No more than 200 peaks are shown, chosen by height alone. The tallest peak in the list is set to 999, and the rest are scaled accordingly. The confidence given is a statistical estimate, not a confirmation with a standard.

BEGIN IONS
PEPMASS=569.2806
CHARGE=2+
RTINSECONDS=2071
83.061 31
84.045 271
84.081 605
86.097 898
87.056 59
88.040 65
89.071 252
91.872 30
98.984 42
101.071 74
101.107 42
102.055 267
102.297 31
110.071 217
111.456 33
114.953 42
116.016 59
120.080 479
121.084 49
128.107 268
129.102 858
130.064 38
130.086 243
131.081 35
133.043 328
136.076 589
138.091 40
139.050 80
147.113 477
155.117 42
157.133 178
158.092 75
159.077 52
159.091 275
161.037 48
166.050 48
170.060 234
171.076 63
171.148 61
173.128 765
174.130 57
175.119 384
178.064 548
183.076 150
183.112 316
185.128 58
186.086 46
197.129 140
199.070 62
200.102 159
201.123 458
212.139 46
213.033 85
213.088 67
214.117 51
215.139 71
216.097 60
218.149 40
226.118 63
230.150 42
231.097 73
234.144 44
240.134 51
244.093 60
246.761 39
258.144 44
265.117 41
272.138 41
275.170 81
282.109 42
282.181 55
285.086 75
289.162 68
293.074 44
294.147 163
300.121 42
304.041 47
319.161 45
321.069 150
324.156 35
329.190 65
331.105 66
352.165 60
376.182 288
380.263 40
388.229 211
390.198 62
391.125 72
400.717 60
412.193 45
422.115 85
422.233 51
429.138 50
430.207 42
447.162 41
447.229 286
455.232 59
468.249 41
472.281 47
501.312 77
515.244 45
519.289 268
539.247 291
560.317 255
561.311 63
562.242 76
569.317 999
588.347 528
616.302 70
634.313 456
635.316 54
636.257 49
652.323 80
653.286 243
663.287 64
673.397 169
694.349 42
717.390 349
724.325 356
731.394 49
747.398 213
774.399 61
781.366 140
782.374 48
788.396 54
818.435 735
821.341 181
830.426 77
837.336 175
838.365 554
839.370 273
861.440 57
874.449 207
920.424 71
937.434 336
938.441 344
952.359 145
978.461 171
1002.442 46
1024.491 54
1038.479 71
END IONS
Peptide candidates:
1. VTVNANYGGDK (99%)
Theoretical neutral mass: 1136.5462 Da | Cleavages seen: 9 of 10 | Source protein: KY-like immunoglobulin-like domain-containing protein (MEDL_2362, A0A8S3PSQ7) | Residues: 387-397 | Species: Mytilus edulis | Measured neutral mass: 1136.547 Da | Residues the ladder does not order: G9-D10
Peak annotations: 129.102 is y1-H2O; 173.128 is a2; 84.081 is imm. K-NH3; 136.076 is imm. Y; 838.365 is y8; 147.113 is y1; 201.123 is b2; 724.325 is y7; 938.441 is y9 iso1; 937.434 is y9; 183.112 is b2-H2O; 539.247 is y5; 376.182 is y4; 839.370 is y8 iso1; 653.286 is y6; 130.086 is y1-NH3; 821.341 is y8-NH3; 1038.479 is y10; 88.040 is imm. D; 87.056 is imm. N; 174.130 is a2 iso1; 282.181 is b3-H2O; 636.257 is y6-NH3; 319.161 is y3; 101.107 is imm. K; 468.249 is b5-NH3
Likely co-fragmented peptide: C[+57.0215]C[+57.0215]TESLVNR, 2+, precursor 569.75. Ions: 175.119 is y1; 289.162 is y2; 321.069 is b2; 388.229 is y3; 422.115 is b3; 501.312 is y4; 588.347 is y5; 717.390 is y6; 818.435 is y7; 978.461 is y8

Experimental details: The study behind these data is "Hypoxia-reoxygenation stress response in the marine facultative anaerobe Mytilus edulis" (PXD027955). Biological source: Mytilus edulis. The peptides result from digestion with trypsin. Spectra from Q Exactive.